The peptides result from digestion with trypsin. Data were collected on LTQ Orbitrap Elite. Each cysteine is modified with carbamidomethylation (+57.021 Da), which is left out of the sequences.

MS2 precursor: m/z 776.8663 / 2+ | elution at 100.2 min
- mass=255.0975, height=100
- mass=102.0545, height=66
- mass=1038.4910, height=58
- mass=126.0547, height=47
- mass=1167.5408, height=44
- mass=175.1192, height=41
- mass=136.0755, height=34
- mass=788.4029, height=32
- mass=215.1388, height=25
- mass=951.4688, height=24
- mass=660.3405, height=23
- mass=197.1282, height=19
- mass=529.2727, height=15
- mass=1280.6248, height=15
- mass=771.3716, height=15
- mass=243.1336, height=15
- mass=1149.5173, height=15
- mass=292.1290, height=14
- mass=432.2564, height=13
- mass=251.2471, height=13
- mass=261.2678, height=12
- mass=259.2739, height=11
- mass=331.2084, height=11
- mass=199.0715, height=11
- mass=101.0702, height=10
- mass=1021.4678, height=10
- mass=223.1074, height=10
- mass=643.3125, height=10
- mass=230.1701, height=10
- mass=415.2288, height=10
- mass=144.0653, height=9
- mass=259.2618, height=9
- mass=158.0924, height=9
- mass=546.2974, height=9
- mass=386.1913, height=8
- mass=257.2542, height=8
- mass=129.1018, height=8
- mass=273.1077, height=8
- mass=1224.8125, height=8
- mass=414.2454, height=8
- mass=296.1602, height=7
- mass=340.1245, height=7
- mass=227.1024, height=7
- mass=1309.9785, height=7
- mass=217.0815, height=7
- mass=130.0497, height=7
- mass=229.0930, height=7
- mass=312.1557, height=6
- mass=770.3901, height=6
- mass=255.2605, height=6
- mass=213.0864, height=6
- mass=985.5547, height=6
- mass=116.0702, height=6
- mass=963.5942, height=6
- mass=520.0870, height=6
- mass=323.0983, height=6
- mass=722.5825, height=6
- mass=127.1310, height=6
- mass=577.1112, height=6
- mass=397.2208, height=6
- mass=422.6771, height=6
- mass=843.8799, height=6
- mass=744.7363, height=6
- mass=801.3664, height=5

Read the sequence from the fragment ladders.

The precursor appears at m/z 776.8663 with charge 2+; its neutral mass is 1551.718 Da.

y ladder, starting at 19.018 for water plus a proton, read from the C-terminus:
y1 175.1192: +156.1014 = R
y 331.2084: +156.0892 = possibly R, or G + V
y 432.2564: +101.0480 = T
y 546.2974: +114.0410 = N
y 660.3405: +114.0431 = N
y 788.4029: +128.0624 = Q
y 951.4688: +163.0659 = Y
y 1038.4910: +87.0222 = S
y 1167.5408: +129.0498 = E
y 1280.6248: +113.0840 = L/I
From the last y ion up to MH+: 272.10 = a gap that this step does not resolve

Reading the b ions from the N-terminus, with a proton (1.007) as the start:
b1 144.0653: +143.0580 = T with the terminal +42.01
b2 273.1077: +129.0424 = E
b3 386.1913: +113.0836 = L/I

Together the steps give (+42.01)-TELESYQNNT[gap 156.0892]R, with each open stretch written as its mass. L = Leu or Ile.

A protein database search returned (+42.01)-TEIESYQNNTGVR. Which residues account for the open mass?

GV accounts for the 156.0892 gap (calc. 156.090).
Calculated mass 1551.717 Da; observed 1551.718 Da.

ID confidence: 99%
Assigned peaks: 101.0702 -> imm(Q); 102.0545 -> imm(E); 116.0702 -> a1; 136.0755 -> imm(Y); 144.0653 -> b1; 158.0924 -> y1-17; 175.1192 -> y1; 199.0715 -> ES-18 internal; 215.1388 -> EI-28 internal; 217.0815 -> ES internal; 229.0930 -> NN internal; 243.1336 -> EI internal; 255.0975 -> b2-18; 273.1077 -> b2; 292.1290 -> YQ internal; 331.2084 -> y3; 386.1913 -> b3; 414.2454 -> y4-18; 415.2288 -> y4-17; 432.2564 -> y4; 529.2727 -> y5-17; 546.2974 -> y5; 643.3125 -> y6-17; 660.3405 -> y6; 770.3901 -> y7-18; 771.3716 -> y7-17; 788.4029 -> y7; 951.4688 -> y8; 1021.4678 -> y9-17; 1038.4910 -> y9; 1149.5173 -> y10-18; 1167.5408 -> y10; 1280.6248 -> y11